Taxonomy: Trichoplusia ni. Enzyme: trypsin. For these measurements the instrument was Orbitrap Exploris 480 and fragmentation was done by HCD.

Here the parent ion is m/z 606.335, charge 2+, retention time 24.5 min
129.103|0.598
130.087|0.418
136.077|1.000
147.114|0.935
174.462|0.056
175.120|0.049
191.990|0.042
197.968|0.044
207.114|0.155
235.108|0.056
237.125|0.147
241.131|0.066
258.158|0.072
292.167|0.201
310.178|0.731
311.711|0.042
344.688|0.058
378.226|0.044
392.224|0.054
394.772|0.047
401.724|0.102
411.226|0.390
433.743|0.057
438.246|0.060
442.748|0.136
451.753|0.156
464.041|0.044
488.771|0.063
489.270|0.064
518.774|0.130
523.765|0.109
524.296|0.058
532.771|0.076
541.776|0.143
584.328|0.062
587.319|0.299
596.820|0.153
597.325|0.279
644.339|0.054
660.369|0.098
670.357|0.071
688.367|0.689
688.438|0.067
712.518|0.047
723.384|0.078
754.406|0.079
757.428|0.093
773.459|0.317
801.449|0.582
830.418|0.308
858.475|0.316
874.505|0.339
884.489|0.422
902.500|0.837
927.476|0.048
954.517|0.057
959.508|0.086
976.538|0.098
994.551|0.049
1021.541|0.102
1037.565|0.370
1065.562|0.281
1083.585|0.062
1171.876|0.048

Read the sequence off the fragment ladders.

For the precursor at m/z 606.335 in charge state 2+, the neutral mass is 1210.655 Da.

Reading the y ions from the C-terminus, with water plus a proton (19.018) as the start:
y1 147.114: +128.096 = K
y2 310.178: +163.064 = Y
y3 411.226: +101.048 = T
y? 754.406: +343.180 = an unassigned stretch
y? 954.517: +200.111 = a gap consistent with L/I + S, or T + V
Beyond the last y ion, up to the whole peptide (MH+): 257.15 = a gap consistent with E + K, or R + T

b series, N-terminal residue first, counted from a proton (1.007):
b2 258.158: +257.151 = a gap consistent with E + K, or R + T
b? 587.319: +329.161 = an unassigned stretch
b? 688.367: +101.048 = T
b? 801.449: +113.082 = L/I
b? 902.500: +101.051 = T
b? 1065.562: +163.062 = Y
Spacing between the final b ion and MH+ minus water: 128.09 = K

Joining the ladders at b 587.319 and y 754.406: 129.05 = E

Result: <gap 257.151><gap 200.111>ETLTYK, incomplete where a mass is shown. Any L could be I.

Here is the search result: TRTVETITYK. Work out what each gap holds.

257.151: TR, 257.149 by calculation
200.111: TV, 200.116 by calculation
The peptide's calculated mass is 1210.656 Da.

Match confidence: confident, 99%
Fragment annotation: 136.077 -> Y immonium, 147.114 -> y1, 902.500 -> b8, 310.178 -> y2, 688.367 -> b6, 129.103 -> y1-H2O, 801.449 -> b7, 884.489 -> b8-H2O, 130.087 -> y1-NH3, 411.226 -> y3, 1037.565 -> a9, 874.505 -> a8, 773.459 -> a7, 587.319 -> b5, 1065.562 -> b9, 292.167 -> y2-H2O, 451.753 -> b8 2+, 442.748 -> b8-H2O 2+, 660.369 -> a6, 754.406 -> y6, 258.158 -> b2, 670.357 -> b6-H2O, 241.131 -> b2-NH3, 344.688 -> b6 2+, 954.517 -> y8, 392.224 -> b7-H2O 2+